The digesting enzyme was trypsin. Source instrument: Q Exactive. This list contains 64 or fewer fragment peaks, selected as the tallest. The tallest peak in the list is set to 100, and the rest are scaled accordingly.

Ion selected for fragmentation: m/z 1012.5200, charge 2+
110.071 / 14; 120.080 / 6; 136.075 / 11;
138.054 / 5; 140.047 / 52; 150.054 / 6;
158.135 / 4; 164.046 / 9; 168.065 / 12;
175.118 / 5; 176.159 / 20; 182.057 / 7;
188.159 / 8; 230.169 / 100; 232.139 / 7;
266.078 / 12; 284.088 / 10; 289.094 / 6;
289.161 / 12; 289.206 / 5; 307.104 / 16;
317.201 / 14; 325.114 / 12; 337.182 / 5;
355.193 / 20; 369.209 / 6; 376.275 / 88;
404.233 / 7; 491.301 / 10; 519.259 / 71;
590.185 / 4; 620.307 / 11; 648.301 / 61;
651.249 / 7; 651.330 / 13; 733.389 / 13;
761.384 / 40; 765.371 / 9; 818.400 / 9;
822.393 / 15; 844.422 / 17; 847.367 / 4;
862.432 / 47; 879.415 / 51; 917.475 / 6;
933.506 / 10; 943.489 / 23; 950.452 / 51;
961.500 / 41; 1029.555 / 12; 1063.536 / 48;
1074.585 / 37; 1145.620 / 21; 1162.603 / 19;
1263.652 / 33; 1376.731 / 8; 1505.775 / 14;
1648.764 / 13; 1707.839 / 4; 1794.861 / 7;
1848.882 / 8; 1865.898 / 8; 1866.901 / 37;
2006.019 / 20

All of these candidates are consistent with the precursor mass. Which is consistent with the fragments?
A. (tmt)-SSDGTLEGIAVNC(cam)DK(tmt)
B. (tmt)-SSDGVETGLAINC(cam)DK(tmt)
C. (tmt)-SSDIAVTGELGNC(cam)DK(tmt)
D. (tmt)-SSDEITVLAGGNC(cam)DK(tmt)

D

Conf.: secure
Ions assigned:
- 376.275: y1
- 491.301: y2
- 651.330: y3
- 765.371: y4
- 822.393: y5
- 879.415: y6
- 950.452: y7
- 1063.536: y8
- 1162.603: y9
- 1263.652: y10
- 1376.731: y11
- 1505.775: y12
- 1707.839: y14
- 317.201: b1
- 404.233: b2
- 519.259: b3
- 648.301: b4
- 761.384: b5
- 862.432: b6
- 961.500: b7
- 1074.585: b8
- 1145.620: b9
- 1648.764: b14
- 844.422: b6-H2O
- 943.489: b7-H2O
- 289.206: a1
- 620.307: a4
- 733.389: a5
- 933.506: a7
- 230.169: cleaved tag